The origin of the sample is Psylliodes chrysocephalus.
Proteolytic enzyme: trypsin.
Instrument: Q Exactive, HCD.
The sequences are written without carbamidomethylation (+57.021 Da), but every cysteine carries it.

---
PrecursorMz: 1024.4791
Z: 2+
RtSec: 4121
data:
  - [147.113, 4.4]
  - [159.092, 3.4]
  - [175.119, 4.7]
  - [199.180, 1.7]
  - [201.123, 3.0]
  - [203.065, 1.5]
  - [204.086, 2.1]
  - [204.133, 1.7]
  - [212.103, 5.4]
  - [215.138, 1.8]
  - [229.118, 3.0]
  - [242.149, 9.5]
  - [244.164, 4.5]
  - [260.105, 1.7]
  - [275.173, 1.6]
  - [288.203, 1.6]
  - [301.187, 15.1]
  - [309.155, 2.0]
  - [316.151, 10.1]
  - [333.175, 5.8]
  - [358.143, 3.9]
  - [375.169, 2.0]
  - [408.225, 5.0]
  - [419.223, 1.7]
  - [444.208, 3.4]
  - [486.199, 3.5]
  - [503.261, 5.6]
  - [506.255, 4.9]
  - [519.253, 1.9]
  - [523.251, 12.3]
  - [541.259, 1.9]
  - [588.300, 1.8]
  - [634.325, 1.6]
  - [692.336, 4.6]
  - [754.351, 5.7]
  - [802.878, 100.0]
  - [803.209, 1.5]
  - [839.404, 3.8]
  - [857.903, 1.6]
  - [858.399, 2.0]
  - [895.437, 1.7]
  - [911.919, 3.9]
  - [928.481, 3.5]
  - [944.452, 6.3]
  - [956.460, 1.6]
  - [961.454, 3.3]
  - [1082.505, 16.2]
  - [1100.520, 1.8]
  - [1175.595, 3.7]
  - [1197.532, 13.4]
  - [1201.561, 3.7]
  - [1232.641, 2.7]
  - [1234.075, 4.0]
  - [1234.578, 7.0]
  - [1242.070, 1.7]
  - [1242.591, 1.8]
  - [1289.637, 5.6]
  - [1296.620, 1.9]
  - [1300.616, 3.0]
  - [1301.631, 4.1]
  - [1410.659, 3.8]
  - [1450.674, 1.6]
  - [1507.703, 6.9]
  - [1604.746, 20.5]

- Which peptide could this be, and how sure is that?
  1) SDLQPPNVN[Deamidated]GWFWSGSGAK (99%)

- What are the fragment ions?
  * 147.11 = y1
* 275.17 = y3
* 419.22 = y5
* 506.26 = y6
* 692.34 = y7
* 839.40 = y8
* 1082.51 = y10
* 1197.53 = y11
* 1410.66 = y13
* 1507.70 = y14
* 754.35 = y14++
* 1604.75 = y15
* 802.88 = y15++
* 203.07 = b2
* 316.15 = b3
* 444.21 = b4
* 541.26 = b5
* 201.12 = y2-NH3
* 857.90 = y16-H2O++
* 858.40 = y16-NH3++
* 523.25 = b5-H2O
* 212.10 = int PN
* 229.12 = int DL
* 242.15 = int LQ
* 309.16 = int PPN
* 408.23 = int PPNV
* 159.09 = imm. W

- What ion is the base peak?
  Identity of m/z 802.878: y15++ - the last 15 residues (PPNVNGWFWSGSGAK), charge 2+.